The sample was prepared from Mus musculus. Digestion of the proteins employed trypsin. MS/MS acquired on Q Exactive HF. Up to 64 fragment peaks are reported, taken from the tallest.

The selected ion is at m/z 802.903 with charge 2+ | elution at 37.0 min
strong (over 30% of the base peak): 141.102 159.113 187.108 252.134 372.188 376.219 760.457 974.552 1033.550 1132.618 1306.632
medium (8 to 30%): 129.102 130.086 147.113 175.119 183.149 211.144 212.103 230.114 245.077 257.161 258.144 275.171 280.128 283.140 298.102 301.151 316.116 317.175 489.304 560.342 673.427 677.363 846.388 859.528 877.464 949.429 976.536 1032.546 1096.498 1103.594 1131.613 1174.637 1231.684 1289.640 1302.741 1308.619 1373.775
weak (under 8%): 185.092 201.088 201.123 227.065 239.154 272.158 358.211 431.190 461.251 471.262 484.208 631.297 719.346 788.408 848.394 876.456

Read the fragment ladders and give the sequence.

The precursor sits at m/z 802.903 with charge 2+, so the neutral mass is 1603.791 Da.

y ladder as read from the C-terminus, with water plus a proton (19.018) as the base:
y1 147.113: +128.095 = K
y2 275.171: +128.058 = Q
y3 376.219: +101.048 = T
y4 489.304: +113.085 = L/I
y5 560.342: +71.038 = A
y6 673.427: +113.085 = L/I
y7 760.457: +87.030 = S
y8 859.528: +99.071 = V
y9 974.552: +115.024 = D
y10 1103.594: +129.042 = a gap consistent with E
y11 1174.637: +71.043 = A
Spacing between the final y ion and MH+: 430.16 = residues not identified by this step

Together the steps give [430.16 Da]A[129.042 Da]DVSLALTQK, with each open stretch written as its mass. Any L could be I.

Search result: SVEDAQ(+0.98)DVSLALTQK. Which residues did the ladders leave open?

SVED accounts for the 430.16 gap (calc. 430.170).
Q(+0.98) accounts for the 129.042 gap (calc. 129.043).
Calculated mass 1603.794 Da; observed 1603.791 Da.

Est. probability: 99%
Matched peaks:
129.102: y1-H2O
130.086: y1-NH3
147.113: y1
159.113: a2
187.108: b2
257.161: y2-H2O
258.144: y2-NH3
275.171: y2
298.102: int(EDA-H2O)
316.116: int(EDA)
358.211: y3-H2O
376.219: y3
484.208: b5-H2O
489.304: y4
560.342: y5
673.427: y6
760.457: y7
859.528: y8
974.552: y9
1103.594: y10
1174.637: y11